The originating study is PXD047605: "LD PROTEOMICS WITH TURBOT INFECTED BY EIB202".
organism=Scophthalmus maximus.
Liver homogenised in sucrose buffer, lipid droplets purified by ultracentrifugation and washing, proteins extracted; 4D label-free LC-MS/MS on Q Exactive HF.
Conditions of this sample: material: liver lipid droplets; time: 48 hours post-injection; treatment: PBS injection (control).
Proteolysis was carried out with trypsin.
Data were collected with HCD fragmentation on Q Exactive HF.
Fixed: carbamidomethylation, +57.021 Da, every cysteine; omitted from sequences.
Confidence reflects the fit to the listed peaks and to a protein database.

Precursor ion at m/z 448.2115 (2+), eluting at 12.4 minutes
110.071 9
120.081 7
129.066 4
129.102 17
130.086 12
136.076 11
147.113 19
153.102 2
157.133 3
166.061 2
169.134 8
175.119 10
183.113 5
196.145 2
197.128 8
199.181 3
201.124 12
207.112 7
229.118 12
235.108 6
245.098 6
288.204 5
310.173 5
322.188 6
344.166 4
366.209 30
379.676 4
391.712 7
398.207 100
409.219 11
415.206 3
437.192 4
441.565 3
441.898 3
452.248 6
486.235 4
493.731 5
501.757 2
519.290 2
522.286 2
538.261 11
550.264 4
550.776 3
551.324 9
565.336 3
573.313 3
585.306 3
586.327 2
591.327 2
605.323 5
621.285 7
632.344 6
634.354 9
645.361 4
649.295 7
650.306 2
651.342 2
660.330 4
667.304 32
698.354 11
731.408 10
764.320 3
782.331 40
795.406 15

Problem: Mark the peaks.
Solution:
- y1, 175.119
- y2, 322.188
- y3, 409.219
- y4, 538.261
- y5, 667.304
- y6, 782.331
- b2, 229.118
- y5-H2O, 649.295
- y6-H2O, 764.320
- a2, 201.124
- Imm-F, 120.081

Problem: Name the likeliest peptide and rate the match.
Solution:
  LDEESFR | 99%
Probable second peptide in the scan: VPM[Oxidation]VAAYK [z=2] - y1 147.113, b2 197.128, y2 310.173, b3 344.166, y4 452.248, b6 585.306, y6 698.354, y7 795.406